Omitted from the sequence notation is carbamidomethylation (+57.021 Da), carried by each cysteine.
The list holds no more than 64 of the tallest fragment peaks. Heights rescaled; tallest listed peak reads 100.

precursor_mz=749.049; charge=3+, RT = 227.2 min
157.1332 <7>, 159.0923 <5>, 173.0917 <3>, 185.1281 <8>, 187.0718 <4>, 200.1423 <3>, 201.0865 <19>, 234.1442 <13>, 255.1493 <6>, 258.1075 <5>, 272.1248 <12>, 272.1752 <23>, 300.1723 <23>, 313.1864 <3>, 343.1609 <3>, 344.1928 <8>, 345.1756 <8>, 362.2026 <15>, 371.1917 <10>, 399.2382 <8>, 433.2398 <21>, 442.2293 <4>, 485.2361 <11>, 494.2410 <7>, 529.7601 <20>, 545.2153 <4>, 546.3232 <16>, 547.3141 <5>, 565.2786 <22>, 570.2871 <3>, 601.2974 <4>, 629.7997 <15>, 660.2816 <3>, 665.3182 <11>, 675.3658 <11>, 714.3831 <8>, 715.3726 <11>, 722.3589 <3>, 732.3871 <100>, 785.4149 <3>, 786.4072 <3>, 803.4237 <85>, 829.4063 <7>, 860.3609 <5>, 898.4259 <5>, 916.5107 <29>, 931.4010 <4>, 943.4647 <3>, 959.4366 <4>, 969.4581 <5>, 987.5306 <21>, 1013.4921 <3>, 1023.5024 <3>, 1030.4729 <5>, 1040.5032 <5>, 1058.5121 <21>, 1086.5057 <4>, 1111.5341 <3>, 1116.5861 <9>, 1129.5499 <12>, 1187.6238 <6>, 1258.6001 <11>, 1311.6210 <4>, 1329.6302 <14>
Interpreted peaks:
234.14: y2
362.20: y3
433.24: y4
546.32: y5
675.37: y6
732.39: y7
803.42: y8
916.51: y9
1116.59: y11
1187.62: y12
300.17: b2
399.24: b3
601.30: b5
714.38: b6
829.41: b7
1058.51: b10
1129.55: b11
1258.60: b12
1329.63: b13
344.19: y3-H2O
345.18: y3-NH3
173.09: y3-NH3²⁺
785.41: y8-H2O
898.43: b8-H2O
969.46: b9-H2O
1040.50: b10-H2O
1111.53: b11-H2O
1311.62: b13-H2O
272.18: a2
157.13: int AI-CO
185.13: int AI
187.07: int GE
201.09: int AE
258.11: int AGE
272.12: int AAE
313.19: int LAQ
343.16: int AAAE
371.19: int IAGE
442.23: int ELAQ
159.09: imm W
ID: WLVSDLDSAAAEAIAGELAQSK
Probability: 0.98
PTMs: none
Calculated mass: 2244.1274 Da
Backbone bonds with an ion: 16 of 21
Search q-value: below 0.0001
Neutral mass: 2244.125 Da

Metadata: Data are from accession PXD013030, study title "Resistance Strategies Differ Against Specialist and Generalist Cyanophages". Recorded for this sample: organism: Synechococcus; treatment: uninfected. Peptides were generated by digestion with trypsin. The measurements used Q Exactive as the mass spectrometer and HCD for fragmentation.